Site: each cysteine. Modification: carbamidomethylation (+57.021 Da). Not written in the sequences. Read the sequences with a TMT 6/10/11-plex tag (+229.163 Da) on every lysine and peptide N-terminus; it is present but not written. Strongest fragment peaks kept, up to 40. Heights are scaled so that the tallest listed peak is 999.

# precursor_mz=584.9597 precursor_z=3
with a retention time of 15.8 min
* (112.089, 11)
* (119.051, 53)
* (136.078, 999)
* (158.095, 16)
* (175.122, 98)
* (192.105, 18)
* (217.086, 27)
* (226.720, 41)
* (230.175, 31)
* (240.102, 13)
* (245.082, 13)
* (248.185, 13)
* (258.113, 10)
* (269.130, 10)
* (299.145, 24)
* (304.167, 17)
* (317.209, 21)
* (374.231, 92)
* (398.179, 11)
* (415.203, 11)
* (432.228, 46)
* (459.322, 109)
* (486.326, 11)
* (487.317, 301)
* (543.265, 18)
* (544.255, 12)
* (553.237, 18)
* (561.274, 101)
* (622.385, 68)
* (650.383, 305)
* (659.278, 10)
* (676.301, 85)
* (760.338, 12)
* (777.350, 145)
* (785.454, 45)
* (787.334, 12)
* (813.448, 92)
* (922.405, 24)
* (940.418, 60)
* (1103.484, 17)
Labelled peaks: 175.122 [y1 +R], 304.167 [y2 +E], 432.228 [y3 +Q], 561.274 [y4 +E], 676.301 [y5 +D], 777.350 [y6 +T], 940.418 [y7 +Y], 1103.484 [y8 +Y], 317.209 [b1 +S], 374.231 [b2 +G], 487.317 [b3 +I], 650.383 [b4 +Y], 813.448 [b5 +Y], 158.095 [y1-NH3], 415.203 [y3-NH3], 543.265 [y4-H2O], 659.278 [y5-NH3], 922.405 [y7-H2O], 459.322 [a3], 622.385 [a4], 785.454 [a5], 217.086 [int TD], 240.102 [int EQ-H2O], 245.082 [int DE], 258.113 [int EQ], 112.089 [immonium R-NH3], 136.078 [immonium Y], 230.175 [cleaved tag]
Peptide matches:
1. SGIYYYTDEQER	99%
PTMs: only the fixed ones
Molecular formula: C75[13C]4H114N17[15N]O27
Bond coverage: 11 of 11
Observed mass: 1751.857 Da

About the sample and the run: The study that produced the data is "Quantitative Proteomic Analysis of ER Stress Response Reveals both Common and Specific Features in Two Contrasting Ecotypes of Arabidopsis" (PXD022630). Sampled organism(s): Arabidopsis thaliana. Conditions of this sample: material: whole seedlings. Digestion enzyme: trypsin. Run on Q Exactive, fragmented with HCD.